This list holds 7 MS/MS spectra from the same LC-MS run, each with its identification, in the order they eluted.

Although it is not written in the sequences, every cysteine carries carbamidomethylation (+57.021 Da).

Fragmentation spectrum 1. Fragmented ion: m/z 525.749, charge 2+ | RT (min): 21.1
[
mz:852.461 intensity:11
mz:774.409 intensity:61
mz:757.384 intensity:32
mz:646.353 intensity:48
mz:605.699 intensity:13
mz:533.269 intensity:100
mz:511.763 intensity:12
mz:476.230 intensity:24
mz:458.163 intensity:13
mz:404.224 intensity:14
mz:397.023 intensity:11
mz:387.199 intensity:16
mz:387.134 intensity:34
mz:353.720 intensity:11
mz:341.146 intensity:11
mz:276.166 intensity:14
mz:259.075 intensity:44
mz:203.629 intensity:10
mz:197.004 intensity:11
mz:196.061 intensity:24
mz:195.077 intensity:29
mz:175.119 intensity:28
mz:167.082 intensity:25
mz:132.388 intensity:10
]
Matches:
1. EM(ox)QIEQTR | firm, 99%
Mods: oxidation on M2; Monoisotopic mass: 1049.4812 Da; Matched intensity: 66%; From protein: WD domain containing protein (EHI_001960, C4M5L0); Location: 719-726
Interpreted peaks: y1 +R at 175.119, y2 +T at 276.166, y3 +Q at 404.224, y4 +E at 533.269, y5 +I at 646.353, y6 +Q at 774.409, y3-17 at 387.199, y6-17 at 757.384, b2-18 at 259.075, b3-64 at 341.146, b3-18 at 387.134

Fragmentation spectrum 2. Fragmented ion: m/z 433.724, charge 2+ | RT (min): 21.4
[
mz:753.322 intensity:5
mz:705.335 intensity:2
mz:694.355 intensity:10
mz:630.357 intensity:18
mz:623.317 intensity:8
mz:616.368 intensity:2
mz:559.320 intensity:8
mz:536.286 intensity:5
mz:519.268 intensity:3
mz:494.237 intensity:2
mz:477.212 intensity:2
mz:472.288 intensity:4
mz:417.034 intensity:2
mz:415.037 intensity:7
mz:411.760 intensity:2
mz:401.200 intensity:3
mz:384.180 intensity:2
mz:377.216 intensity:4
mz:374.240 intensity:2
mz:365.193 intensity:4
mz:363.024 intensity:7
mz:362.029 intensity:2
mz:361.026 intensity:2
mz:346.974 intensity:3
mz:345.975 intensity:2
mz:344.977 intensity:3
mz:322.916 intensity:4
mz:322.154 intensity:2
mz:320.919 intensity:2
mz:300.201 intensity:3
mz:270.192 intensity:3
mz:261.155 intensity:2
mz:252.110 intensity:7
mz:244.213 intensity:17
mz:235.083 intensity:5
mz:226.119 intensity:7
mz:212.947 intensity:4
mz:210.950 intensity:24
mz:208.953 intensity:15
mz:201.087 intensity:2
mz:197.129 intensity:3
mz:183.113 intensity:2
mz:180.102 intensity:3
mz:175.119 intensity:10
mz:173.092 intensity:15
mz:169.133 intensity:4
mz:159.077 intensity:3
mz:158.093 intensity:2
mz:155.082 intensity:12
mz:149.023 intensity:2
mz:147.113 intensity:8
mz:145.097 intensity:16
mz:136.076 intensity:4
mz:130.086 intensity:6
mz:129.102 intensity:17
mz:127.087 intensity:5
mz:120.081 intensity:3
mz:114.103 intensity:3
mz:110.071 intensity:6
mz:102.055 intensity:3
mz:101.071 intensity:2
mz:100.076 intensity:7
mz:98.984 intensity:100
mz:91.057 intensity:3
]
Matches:
1. ATASTLM(ox)R | firm, 99%
Mods: oxidation on M7; Monoisotopic mass: 865.4328 Da; Matched intensity: 26%; From protein: Myosin heavy chain (EHI_110180, C4LU72); Location: 756-763
Interpreted peaks: y1 +R at 175.119, y2 +M(ox) at 322.154, y4 +TL at 536.286, y5 +S at 623.317, y6 +A at 694.355, b2 +AT at 173.092, y1-17 at 158.093, y4-64 at 472.288, y5-64 at 559.320, y6-64 at 630.357, b2-18 at 155.082, b3-18 at 226.119, a2 at 145.097

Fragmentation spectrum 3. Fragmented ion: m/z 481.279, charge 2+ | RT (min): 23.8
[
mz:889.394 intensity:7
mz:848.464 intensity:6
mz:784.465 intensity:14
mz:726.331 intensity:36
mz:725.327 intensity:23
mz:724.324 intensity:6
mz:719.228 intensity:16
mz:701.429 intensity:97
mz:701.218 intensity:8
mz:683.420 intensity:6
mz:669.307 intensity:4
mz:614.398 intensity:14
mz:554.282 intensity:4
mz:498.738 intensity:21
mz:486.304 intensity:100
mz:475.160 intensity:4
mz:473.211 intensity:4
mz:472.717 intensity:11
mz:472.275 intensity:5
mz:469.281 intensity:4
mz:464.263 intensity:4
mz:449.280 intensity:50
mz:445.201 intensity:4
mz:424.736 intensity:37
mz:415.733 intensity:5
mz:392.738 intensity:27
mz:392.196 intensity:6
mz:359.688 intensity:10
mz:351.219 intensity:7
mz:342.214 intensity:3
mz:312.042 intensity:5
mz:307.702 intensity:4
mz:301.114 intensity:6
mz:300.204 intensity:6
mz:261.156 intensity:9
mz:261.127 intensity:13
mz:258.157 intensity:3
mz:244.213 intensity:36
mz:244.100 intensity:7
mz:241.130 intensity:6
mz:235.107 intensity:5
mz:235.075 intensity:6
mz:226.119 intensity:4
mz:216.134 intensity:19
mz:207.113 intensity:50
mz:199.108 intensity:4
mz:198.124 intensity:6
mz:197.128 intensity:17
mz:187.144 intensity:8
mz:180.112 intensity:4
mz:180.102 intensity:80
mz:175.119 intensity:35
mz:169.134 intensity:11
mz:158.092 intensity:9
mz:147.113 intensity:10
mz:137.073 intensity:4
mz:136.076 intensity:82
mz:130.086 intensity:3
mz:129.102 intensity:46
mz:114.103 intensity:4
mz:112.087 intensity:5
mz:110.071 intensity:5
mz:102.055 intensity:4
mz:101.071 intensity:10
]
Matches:
1. LM(ox)SKPTLR | firm, 99%
Mods: oxidation on M2; Monoisotopic mass: 960.5426 Da; Matched intensity: 43%
Interpreted peaks: y1 +R at 175.119, y4 +PTL at 486.304, y5 +K at 614.398, y5^2 at 307.702, y6 +S at 701.429, y6^2 at 351.219, y7 +M(ox) at 848.464, y7^2 at 424.736, b2 +LM(ox) at 261.127, y1-17 at 158.092, y4-17 at 469.281, y6-18 at 683.420, y6-18^2 at 342.214, y7-64 at 784.465, y7-64^2 at 392.738, y7-18^2 at 415.733, b2-64 at 197.128, precursor-64^2 at 449.280, precursor-18^2 at 472.275, immonium R-17 at 112.087

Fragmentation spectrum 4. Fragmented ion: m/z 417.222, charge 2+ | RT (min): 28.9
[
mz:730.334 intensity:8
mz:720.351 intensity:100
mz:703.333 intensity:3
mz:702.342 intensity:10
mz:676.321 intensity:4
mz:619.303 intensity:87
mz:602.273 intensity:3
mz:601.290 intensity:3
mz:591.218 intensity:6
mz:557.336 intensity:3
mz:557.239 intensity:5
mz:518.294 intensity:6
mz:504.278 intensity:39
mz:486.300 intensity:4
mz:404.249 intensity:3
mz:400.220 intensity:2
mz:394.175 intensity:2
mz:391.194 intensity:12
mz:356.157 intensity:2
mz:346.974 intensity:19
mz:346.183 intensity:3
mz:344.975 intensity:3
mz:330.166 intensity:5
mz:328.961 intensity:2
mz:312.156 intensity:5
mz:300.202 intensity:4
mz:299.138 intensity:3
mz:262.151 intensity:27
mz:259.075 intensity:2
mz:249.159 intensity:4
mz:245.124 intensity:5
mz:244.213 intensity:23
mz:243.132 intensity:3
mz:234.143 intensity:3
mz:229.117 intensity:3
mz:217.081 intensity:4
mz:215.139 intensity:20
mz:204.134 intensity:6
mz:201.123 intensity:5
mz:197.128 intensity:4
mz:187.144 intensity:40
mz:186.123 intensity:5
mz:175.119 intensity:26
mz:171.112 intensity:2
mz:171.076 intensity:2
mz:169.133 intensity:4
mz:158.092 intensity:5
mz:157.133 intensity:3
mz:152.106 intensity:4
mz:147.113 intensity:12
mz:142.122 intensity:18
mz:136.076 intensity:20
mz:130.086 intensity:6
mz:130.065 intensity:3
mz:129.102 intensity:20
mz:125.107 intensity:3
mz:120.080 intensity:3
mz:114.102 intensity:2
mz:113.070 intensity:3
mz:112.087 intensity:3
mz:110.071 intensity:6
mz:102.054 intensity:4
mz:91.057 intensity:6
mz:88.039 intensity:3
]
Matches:
1. ITDLESR | firm, 99%
Mods: none; Monoisotopic mass: 832.4290 Da; Matched intensity: 63%; From protein: Myosin heavy chain (EHI_140720, C4M3P4); Location: 723-729
Interpreted peaks: y1 +R at 175.119, y2 +S at 262.151, y3 +E at 391.194, y4 +L at 504.278, y5 +D at 619.303, y6 +T at 720.351, b2 +IT at 215.139, b3 +D at 330.166, y1-17 at 158.092, y2-17 at 245.124, y5-18 at 601.290, y5-17 at 602.273, y6-18 at 702.342, b2-18 at 197.128, b3-18 at 312.156, a2 at 187.144, internal-DL-28 at 201.123, internal-TD at 217.081, internal-DL at 229.117, internal-LE at 243.132, immonium D at 88.039, immonium E at 102.054, immonium R-17 at 112.087

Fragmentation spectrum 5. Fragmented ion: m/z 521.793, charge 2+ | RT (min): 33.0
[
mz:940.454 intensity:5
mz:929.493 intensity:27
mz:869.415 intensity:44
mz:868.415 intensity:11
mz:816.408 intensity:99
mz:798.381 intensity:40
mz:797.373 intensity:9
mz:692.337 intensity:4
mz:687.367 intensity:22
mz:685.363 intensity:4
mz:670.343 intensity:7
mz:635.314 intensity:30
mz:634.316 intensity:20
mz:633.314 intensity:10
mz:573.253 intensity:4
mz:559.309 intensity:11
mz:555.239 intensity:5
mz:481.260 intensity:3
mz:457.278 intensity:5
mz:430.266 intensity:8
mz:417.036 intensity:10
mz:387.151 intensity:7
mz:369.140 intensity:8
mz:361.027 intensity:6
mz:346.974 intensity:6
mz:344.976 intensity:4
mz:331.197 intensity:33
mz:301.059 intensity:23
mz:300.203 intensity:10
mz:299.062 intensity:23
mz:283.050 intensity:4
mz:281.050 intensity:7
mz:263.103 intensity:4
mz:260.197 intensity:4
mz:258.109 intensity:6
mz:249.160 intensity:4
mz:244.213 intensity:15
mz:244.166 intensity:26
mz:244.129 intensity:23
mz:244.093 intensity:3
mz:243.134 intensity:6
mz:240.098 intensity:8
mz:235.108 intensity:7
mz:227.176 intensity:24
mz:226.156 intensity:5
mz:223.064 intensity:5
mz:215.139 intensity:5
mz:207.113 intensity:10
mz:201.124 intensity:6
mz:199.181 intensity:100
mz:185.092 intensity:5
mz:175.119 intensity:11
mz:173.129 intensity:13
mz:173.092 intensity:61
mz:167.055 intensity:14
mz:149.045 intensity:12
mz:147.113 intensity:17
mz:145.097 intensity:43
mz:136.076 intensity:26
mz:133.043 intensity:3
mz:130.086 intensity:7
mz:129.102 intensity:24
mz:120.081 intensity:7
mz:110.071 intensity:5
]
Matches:
1. IIEQEVSPK | firm, 99%
Mods: none; Monoisotopic mass: 1041.5706 Da; Matched intensity: 42%; From protein: Eukaryotic translation initiation factor 6 (EIF6, C4M2Q1); Location: 36-44
Interpreted peaks: y1 +K at 147.113, y2 +P at 244.166, y3 +S at 331.197, y4 +V at 430.266, y5 +E at 559.309, y6 +Q at 687.367, y7 +E at 816.408, y8 +I at 929.493, b2 +II at 227.176, y1-18 at 129.102, y1-17 at 130.086, y2-18 at 226.156, y6-17 at 670.343, a2 at 199.181, internal-EQE-18 at 369.140, internal-EQE at 387.151

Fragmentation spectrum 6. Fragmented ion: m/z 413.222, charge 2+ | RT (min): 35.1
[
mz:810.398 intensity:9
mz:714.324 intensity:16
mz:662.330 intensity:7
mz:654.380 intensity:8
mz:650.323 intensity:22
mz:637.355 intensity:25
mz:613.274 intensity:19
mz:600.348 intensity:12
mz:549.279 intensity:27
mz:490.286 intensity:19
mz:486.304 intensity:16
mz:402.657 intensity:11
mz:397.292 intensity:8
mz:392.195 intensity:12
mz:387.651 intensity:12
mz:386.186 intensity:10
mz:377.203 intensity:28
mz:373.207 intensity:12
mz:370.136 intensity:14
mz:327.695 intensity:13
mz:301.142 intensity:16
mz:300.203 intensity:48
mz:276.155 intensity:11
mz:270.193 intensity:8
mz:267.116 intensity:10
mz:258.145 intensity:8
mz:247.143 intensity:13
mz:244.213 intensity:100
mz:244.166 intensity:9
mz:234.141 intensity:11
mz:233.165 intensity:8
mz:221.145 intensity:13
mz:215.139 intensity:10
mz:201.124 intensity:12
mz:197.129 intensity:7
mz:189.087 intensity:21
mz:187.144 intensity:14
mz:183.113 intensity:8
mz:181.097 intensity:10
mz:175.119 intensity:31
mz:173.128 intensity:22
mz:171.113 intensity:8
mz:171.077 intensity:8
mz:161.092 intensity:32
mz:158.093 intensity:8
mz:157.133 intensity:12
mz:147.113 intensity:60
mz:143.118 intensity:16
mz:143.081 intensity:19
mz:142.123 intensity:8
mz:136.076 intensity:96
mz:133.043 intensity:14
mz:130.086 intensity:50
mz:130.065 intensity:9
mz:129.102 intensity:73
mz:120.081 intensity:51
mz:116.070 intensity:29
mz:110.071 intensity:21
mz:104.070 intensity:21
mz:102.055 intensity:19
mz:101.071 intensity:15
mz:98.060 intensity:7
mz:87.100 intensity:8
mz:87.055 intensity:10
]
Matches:
1. STFITEK | firm, 99%
Mods: none; Monoisotopic mass: 824.4280 Da; Matched intensity: 32%
Interpreted peaks: y1 +K at 147.113, y2 +E at 276.155, y3 +T at 377.203, y4 +I at 490.286, y5 +F at 637.355, b2 +ST at 189.087, y1-18 at 129.102, y1-17 at 130.086, y2-18 at 258.145, b2-18 at 171.077, a2 at 161.092, immonium E at 102.055, immonium F at 120.081

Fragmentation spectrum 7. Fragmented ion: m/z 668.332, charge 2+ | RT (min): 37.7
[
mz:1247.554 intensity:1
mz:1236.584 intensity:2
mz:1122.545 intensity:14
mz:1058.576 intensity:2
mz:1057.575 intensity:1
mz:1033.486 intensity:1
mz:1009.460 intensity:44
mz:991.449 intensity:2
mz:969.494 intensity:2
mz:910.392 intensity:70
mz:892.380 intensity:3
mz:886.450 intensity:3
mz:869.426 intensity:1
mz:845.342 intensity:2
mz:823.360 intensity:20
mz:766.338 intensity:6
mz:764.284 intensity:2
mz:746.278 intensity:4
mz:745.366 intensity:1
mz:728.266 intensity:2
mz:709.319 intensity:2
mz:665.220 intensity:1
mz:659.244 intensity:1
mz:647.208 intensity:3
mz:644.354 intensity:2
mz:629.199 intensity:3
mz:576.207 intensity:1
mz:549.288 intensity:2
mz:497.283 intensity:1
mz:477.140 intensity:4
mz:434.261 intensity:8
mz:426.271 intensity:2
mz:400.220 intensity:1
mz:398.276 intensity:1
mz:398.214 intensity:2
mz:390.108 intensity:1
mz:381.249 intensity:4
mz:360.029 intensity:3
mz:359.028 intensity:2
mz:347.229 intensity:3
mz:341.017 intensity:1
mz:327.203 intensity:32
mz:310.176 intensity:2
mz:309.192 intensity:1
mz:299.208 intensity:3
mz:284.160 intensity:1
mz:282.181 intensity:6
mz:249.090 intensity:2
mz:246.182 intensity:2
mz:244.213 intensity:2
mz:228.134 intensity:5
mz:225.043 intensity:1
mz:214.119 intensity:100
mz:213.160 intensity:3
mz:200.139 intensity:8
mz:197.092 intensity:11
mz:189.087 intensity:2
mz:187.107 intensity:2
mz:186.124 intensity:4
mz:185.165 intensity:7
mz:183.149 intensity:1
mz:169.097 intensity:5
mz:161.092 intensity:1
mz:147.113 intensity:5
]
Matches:
1. VNIVSGGCDSTVK | firm, 99%
Mods: only the fixed ones; Monoisotopic mass: 1334.6500 Da; Matched intensity: 85%; From protein: Sec 13 protein, putative (EHI_001050, A0A8U0WPV8); Location: 148-160
Interpreted peaks: y1 +K at 147.113, y2 +V at 246.182, y3 +T at 347.229, y4 +S at 434.261, y5 +D at 549.288, y6 +C at 709.319, y7 +G at 766.338, y8 +G at 823.360, y9 +S at 910.392, y10 +V at 1009.460, y11 +I at 1122.545, y12 +N at 1236.584, b2 +VN at 214.119, b3 +I at 327.203, b4 +V at 426.271, y9-18 at 892.380, y10-18 at 991.449, b2-17 at 197.092, b3-18 at 309.192, b3-17 at 310.176, a2 at 186.124, a3 at 299.208, a4 at 398.276, internal-ST-28 at 161.092, internal-VS-18 at 169.097, internal-IV-28 at 185.165, internal-VS at 187.107, internal-ST at 189.087, internal-NI-28 at 200.139, internal-IV at 213.160, internal-NI at 228.134, internal-GGCD at 390.108

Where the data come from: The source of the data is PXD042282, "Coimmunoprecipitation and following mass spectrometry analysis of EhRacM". This sample is of Entamoeba histolytica HM-1:IMSS origin. Recorded for this sample: strain: HM-1:IMSS; material: trophozoites; genotype: empty vector (pEhEx-HA mock); treatment: DSP crosslinking; medium: BIS medium; extract: anti-HA co-immunoprecipitation eluate. The enzyme used for digestion was trypsin. Instrument | Orbitrap Fusion Lumos.